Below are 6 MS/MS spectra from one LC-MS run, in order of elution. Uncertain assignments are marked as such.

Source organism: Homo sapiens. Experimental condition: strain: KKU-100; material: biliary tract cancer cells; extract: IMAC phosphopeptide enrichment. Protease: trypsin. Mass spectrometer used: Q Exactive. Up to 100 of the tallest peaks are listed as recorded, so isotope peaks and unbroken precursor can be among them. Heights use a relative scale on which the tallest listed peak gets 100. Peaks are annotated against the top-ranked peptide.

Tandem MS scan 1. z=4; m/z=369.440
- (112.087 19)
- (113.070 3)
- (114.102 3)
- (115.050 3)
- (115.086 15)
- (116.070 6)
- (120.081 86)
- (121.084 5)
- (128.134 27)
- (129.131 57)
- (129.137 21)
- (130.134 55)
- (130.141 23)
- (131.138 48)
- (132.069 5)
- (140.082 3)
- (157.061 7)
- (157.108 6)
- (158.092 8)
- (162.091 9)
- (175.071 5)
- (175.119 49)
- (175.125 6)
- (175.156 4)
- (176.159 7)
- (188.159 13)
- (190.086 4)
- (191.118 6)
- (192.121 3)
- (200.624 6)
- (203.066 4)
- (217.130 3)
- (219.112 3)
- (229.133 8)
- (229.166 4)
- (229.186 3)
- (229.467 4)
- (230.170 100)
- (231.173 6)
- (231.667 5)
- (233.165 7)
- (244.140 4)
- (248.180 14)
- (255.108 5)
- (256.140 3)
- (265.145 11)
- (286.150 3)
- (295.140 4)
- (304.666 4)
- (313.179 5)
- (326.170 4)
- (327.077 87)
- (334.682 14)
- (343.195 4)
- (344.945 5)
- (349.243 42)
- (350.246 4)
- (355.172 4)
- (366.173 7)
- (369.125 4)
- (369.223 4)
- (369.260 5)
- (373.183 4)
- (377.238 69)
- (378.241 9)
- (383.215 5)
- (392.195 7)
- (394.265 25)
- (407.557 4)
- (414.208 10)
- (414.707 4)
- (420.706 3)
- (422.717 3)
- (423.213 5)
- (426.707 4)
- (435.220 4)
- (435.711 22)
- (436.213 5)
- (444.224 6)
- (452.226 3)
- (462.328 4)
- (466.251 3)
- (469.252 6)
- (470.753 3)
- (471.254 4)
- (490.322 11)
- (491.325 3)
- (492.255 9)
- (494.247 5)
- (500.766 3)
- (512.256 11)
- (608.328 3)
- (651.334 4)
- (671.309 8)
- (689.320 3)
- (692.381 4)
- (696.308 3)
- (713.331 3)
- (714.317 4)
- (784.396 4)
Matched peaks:
m/z 112.09: imm R-NH3
m/z 120.08: imm F
m/z 121.08: imm F M+1
m/z 128.13: reporter
m/z 129.13: reporter
m/z 129.14: reporter
m/z 130.13: reporter
m/z 130.14: reporter
m/z 131.14: reporter
m/z 157.11: y1-H2O
m/z 158.09: y1-NH3
m/z 175.12: y1
m/z 200.62: y3-H3PO4++
m/z 230.17: whole tag
m/z 231.17: whole tag M+1
m/z 265.15: y4-H3PO4++
m/z 343.20: y5-H3PO4++
m/z 344.95: parent-H3PO4++++
m/z 349.24: a1
m/z 350.25: a1 M+1
m/z 377.24: b1
m/z 378.24: b1 M+1
m/z 444.22: y7-H3PO4++
m/z 462.33: a2
m/z 490.32: b2
m/z 491.33: b2 M+1
m/z 500.77: y8-H3PO4++
m/z 692.38: b4
Likeliest peptide: (tmt)-FISDRES(ph)RR (0.98)
Molecular formula: C56[13C]4H101N19[15N]O21P
Explained intensity: 58%

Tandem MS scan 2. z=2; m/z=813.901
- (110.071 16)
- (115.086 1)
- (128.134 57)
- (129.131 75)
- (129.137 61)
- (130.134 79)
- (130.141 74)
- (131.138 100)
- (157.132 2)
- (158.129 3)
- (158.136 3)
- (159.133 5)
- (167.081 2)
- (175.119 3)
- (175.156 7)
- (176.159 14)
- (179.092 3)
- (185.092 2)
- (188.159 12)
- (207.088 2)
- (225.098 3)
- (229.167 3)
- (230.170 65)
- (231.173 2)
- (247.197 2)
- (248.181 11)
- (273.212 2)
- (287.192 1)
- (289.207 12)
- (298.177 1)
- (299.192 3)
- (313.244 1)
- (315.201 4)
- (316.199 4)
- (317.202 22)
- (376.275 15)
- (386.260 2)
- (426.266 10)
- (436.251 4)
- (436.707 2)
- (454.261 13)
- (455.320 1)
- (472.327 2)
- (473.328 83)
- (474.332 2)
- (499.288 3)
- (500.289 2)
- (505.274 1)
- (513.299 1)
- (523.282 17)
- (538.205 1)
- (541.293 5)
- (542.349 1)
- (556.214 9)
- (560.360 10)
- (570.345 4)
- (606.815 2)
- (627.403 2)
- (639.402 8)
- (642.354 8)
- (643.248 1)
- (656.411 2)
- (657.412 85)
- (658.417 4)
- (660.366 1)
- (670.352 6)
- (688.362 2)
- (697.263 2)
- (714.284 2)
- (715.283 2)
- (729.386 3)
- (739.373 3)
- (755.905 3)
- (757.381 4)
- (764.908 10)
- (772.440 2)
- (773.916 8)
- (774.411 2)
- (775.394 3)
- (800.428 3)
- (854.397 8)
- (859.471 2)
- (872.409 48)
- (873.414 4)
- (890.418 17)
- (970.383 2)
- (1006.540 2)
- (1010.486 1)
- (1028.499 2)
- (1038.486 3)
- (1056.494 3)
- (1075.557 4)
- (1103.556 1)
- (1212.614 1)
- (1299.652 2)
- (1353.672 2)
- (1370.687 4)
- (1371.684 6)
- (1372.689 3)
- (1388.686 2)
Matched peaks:
m/z 110.07: imm H
m/z 128.13: reporter
m/z 129.13: reporter
m/z 129.14: reporter
m/z 130.13: reporter
m/z 130.14: reporter
m/z 131.14: reporter
m/z 167.08: internal-PS-H2O
m/z 185.09: internal-PS
m/z 230.17: whole tag
m/z 231.17: whole tag M+1
m/z 289.21: a1
m/z 317.20: b1
m/z 376.28: y1
m/z 426.27: a2
m/z 436.25: b2-H2O
m/z 436.71: b6-H3PO4++
m/z 454.26: b2
m/z 455.32: y2-H2O
m/z 473.33: y2
m/z 474.33: y2 M+1
m/z 523.28: b3-H3PO4
m/z 542.35: y3-H2O
m/z 560.36: y3
m/z 606.82: y9-H3PO4++
m/z 639.40: y4-H2O
m/z 657.41: y4
m/z 658.42: y4 M+1
m/z 670.35: b4-H3PO4
m/z 757.38: b5-H3PO4
m/z 764.91: parent-H3PO4++
m/z 772.44: y5
m/z 859.47: y6
m/z 872.41: b6-H3PO4
m/z 873.41: b6-H3PO4 M+1
m/z 970.38: b6
m/z 1006.54: y7
m/z 1056.49: b8-H3PO4
m/z 1075.56: y8-H3PO4
m/z 1212.61: y9-H3PO4
Likeliest peptide: (tmt)-SHS(ph)FSDPSPK(tmt) (0.50); (tmt)-SHSFS(ph)DPSPK(tmt) (0.50)
Positional isomers that this scan does not fully resolve.

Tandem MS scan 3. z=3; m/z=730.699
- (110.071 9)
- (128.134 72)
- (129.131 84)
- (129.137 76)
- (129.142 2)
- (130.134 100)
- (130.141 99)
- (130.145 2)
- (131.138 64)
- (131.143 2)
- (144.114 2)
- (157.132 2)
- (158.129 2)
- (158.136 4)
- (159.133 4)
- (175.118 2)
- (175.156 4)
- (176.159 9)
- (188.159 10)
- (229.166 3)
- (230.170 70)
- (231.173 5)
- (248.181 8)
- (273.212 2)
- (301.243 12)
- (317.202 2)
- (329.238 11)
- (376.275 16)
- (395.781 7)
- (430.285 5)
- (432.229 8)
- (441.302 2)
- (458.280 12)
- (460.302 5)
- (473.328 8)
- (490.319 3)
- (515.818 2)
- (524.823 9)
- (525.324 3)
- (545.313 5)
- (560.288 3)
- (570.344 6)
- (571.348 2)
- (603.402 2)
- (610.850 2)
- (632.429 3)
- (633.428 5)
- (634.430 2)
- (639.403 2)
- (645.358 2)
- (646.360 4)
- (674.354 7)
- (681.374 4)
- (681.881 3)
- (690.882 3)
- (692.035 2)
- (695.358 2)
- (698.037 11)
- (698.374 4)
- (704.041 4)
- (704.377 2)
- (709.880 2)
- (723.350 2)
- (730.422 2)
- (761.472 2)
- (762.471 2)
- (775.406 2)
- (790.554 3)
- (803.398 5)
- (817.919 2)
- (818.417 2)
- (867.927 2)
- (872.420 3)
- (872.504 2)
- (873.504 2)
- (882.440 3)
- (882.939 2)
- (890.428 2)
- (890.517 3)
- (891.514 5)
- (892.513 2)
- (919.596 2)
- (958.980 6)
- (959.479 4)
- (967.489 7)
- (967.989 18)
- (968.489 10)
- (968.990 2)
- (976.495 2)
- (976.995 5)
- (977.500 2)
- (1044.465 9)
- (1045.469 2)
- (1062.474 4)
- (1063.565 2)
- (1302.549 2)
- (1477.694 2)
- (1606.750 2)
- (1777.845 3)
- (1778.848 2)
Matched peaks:
m/z 128.13: reporter
m/z 129.13: reporter
m/z 129.14: reporter
m/z 129.14: reporter
m/z 130.13: reporter
m/z 130.14: reporter
m/z 130.15: reporter
m/z 131.14: reporter
m/z 131.14: reporter
m/z 230.17: whole tag
m/z 231.17: whole tag M+1
m/z 301.24: a1
m/z 329.24: b1
m/z 376.28: y1
m/z 395.78: y3++
m/z 430.29: a2
m/z 458.28: b2
m/z 460.30: y4++
m/z 515.82: y5-H2O++
m/z 524.82: y5++
m/z 525.32: y5++ M+1
m/z 545.31: b3
m/z 610.85: y7++
m/z 645.36: y8-H3PO4++
m/z 646.36: a4
m/z 674.35: b4
m/z 698.04: parent-H3PO4+++
m/z 698.37: parent-H3PO4+++ M+1
m/z 709.88: y9-H3PO4++
m/z 775.41: a5
m/z 790.55: y3
m/z 803.40: b5
m/z 817.92: y11-H3PO4++
m/z 818.42: y11-H3PO4++ M+1
m/z 872.42: b6-H3PO4
m/z 882.44: y12-H3PO4++
m/z 882.94: y12-H3PO4++ M+1
m/z 919.60: y4
m/z 1044.47: b8-H3PO4
m/z 1045.47: b8-H3PO4 M+1
m/z 1302.55: b10-H3PO4
Likeliest peptide: (tmt)-VESEES(ph)GDEEGK(tmt)K(tmt) (0.99)
Molecular formula: C80[13C]12H152N18[15N]3O37P
Explained intensity: 77%

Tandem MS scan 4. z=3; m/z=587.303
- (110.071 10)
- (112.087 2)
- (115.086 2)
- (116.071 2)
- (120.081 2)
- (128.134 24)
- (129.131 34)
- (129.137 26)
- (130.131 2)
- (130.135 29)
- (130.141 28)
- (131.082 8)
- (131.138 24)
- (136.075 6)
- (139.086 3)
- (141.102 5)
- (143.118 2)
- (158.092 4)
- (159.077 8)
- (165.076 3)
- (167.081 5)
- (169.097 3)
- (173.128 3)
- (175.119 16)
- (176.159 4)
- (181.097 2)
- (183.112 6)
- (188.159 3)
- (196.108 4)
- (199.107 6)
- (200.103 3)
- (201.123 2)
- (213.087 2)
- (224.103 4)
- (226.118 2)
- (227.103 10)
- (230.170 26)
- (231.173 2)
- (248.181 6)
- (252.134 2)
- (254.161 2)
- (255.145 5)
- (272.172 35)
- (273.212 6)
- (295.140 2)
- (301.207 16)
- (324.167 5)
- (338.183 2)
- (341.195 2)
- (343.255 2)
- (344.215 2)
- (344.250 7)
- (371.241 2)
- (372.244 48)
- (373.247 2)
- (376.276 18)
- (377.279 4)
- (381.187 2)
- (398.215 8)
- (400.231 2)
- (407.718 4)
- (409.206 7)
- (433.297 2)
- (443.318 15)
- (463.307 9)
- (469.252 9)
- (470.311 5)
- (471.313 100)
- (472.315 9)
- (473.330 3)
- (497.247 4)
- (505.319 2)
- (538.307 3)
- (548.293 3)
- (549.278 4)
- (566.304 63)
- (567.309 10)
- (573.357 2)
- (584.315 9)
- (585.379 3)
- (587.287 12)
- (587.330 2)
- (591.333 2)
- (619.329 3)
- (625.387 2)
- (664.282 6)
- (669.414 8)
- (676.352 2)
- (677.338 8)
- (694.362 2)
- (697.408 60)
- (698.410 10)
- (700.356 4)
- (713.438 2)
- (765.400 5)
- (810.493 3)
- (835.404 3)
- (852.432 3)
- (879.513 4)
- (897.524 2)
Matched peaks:
m/z 112.09: imm R-NH3
m/z 128.13: reporter
m/z 129.13: reporter
m/z 129.14: reporter
m/z 130.13: reporter
m/z 130.14: reporter
m/z 130.14: reporter
m/z 131.08: internal-SA-CO
m/z 131.14: reporter
m/z 141.10: internal-PA-CO
m/z 158.09: y1-NH3
m/z 159.08: internal-SA
m/z 169.10: internal-PA
m/z 173.13: internal-LS-CO
m/z 175.12: y1
m/z 183.11: internal-LS-H2O
m/z 199.11: internal-PE-CO
m/z 200.10: internal-AQ
m/z 201.12: internal-LS
m/z 226.12: internal-QP
m/z 227.10: internal-PE
m/z 230.17: whole tag
m/z 231.17: whole tag M+1
m/z 254.16: y2-H2O
m/z 255.15: y2-NH3
m/z 272.17: y2
m/z 273.21: a1
m/z 301.21: b1
m/z 341.20: y3-H3PO4
m/z 344.25: a2
m/z 372.24: b2
m/z 373.25: b2 M+1
m/z 398.22: y4-H3PO4
m/z 443.32: a3
m/z 469.25: y5-H3PO4
m/z 471.31: b3
m/z 472.32: b3 M+1
m/z 566.30: y6-H3PO4
m/z 567.31: y6-H3PO4 M+1
m/z 664.28: y6
m/z 669.41: a5
m/z 694.36: y7-H3PO4
m/z 697.41: b5
m/z 698.41: b5 M+1
m/z 765.40: y8-H3PO4
m/z 810.49: b6
m/z 852.43: y9-H3PO4
m/z 879.51: b7-H2O
m/z 897.52: b7
Likeliest peptide: (tmt)-AAVPELSAQPAGS(ph)PR (0.99)
Molecular formula: C70[13C]4H124N20[15N]O26P
Explained intensity: 78%

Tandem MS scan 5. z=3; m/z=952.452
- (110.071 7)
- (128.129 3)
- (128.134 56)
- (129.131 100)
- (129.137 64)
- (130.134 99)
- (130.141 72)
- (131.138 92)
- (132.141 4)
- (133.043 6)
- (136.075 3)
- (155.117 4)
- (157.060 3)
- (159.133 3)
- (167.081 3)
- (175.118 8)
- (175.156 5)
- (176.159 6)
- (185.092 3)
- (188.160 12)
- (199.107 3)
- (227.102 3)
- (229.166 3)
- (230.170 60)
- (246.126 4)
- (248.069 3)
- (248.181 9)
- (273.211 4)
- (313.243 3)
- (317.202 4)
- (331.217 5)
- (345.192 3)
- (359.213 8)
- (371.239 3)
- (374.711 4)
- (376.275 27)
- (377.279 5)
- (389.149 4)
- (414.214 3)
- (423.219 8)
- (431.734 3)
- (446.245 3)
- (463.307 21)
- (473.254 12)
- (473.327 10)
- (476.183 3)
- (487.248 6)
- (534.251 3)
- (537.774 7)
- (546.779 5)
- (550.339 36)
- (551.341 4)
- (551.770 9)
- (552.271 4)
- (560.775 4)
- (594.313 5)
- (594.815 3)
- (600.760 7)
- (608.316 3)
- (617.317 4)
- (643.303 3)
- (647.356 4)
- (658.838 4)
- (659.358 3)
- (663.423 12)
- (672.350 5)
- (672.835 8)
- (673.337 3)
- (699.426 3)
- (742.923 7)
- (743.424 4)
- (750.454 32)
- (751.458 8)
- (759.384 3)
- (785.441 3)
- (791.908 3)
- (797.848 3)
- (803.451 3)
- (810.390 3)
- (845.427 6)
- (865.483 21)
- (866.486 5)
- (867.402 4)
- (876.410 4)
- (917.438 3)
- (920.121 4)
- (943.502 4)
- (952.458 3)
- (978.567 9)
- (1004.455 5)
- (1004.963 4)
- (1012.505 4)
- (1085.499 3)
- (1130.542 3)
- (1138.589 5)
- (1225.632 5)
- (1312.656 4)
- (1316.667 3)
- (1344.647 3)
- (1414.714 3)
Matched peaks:
m/z 128.13: reporter
m/z 128.13: reporter
m/z 129.13: reporter
m/z 129.14: reporter
m/z 130.13: reporter
m/z 130.14: reporter
m/z 131.14: reporter
m/z 132.14: reporter M+1
m/z 133.04: imm C(cam)
m/z 230.17: whole tag
m/z 248.07: internal-SC(cam)
m/z 331.22: a1
m/z 345.19: b4++
m/z 359.21: b1
m/z 376.28: y1
m/z 377.28: y1 M+1
m/z 389.15: internal-C(cam)LD
m/z 423.22: b6-H3PO4++
m/z 446.25: b2
m/z 463.31: y2
m/z 476.18: internal-SC(cam)LD
m/z 487.25: b7-H3PO4++
m/z 550.34: y3
m/z 551.34: y3 M+1
m/z 551.77: b8-H3PO4++
m/z 552.27: b8-H3PO4++ M+1
m/z 600.76: b8++
m/z 608.32: b9-H3PO4++
m/z 663.42: y4
m/z 672.35: b4-NH3
m/z 672.84: b10-H3PO4++
m/z 673.34: b10-H3PO4++ M+1
m/z 750.45: y5
m/z 751.46: y5 M+1
m/z 759.38: b5-NH3
m/z 810.39: b13-H3PO4++
m/z 845.43: b6-H3PO4
m/z 865.48: y6
m/z 866.49: y6 M+1
m/z 978.57: y7
m/z 1004.46: b16-H3PO4++
m/z 1004.96: b16-H3PO4++ M+1
m/z 1138.59: y8
m/z 1225.63: y9
m/z 1312.66: y10
m/z 1344.65: b10-H3PO4
Likeliest peptide: (tmt)-ESSRSS(ph)QEIETSSC(cam)LDSLSSK(tmt) (0.90); (tmt)-ESSRS(ph)SQEIETSSC(cam)LDSLSSK(tmt) (0.10)
Positional isomers that this scan does not fully resolve.
Molecular formula: C106[13C]8H194N29[15N]2O49PS
Explained intensity: 79%

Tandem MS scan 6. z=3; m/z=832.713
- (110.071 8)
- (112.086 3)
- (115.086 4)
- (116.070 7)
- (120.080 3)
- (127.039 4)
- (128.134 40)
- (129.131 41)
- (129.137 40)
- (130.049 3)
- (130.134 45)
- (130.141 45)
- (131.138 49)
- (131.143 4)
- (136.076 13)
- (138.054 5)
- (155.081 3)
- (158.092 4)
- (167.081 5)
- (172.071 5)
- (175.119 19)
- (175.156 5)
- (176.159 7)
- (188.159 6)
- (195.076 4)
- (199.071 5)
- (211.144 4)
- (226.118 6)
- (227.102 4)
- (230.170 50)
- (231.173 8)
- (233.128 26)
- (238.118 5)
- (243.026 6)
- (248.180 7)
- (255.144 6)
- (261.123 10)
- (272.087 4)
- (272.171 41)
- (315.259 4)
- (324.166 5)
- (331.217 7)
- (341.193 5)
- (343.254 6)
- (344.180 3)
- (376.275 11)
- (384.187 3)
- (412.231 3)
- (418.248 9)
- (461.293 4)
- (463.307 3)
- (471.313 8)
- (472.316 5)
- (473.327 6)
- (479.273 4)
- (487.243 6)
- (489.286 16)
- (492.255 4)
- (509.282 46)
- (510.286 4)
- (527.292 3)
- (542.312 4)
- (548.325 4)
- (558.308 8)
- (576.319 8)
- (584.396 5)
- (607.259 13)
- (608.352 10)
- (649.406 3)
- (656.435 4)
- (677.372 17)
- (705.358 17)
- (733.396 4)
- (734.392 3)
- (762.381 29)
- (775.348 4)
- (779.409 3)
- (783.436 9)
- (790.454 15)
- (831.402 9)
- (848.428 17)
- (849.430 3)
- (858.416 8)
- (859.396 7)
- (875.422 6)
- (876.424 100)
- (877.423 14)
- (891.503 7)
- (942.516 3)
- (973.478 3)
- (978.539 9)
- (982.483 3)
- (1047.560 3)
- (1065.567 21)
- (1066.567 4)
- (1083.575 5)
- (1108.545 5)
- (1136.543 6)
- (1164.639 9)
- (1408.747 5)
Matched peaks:
m/z 112.09: imm R-NH3
m/z 128.13: reporter
m/z 129.13: reporter
m/z 129.14: reporter
m/z 130.13: reporter
m/z 130.14: reporter
m/z 131.14: reporter
m/z 131.14: reporter
m/z 136.08: imm Y
m/z 158.09: y1-NH3
m/z 172.07: internal-GN
m/z 175.12: y1
m/z 230.17: whole tag
m/z 231.17: whole tag M+1
m/z 255.14: y2-NH3
m/z 272.17: y2
m/z 331.22: b1
m/z 341.19: y3-H3PO4
m/z 412.23: y4-H3PO4
m/z 418.25: b2
m/z 461.29: a3
m/z 489.29: b3
m/z 509.28: y5-H3PO4
m/z 510.29: y5-H3PO4 M+1
m/z 548.33: a4
m/z 558.31: b4-H2O
m/z 576.32: b4
m/z 607.26: y5
m/z 608.35: y6-H3PO4
m/z 705.36: b5
m/z 762.38: b6
m/z 775.35: y7-H2O
m/z 848.43: a7
m/z 849.43: a7 M+1
m/z 858.42: b7-H2O
m/z 859.40: b7-NH3
m/z 876.42: b7
m/z 877.42: b7 M+1
m/z 973.48: b8
m/z 1083.58: y11-H3PO4
Likeliest peptide: (tmt)-TSASEGNPY(ph)VSSTLSVPAS(ph)PR (0.85); (tmt)-TSASEGNPYVS(ph)STLSVPAS(ph)PR (0.10)
Positional isomers that this scan does not fully resolve.
Molecular formula: C97[13C]4H165N26[15N]O42P2
Explained intensity: 67%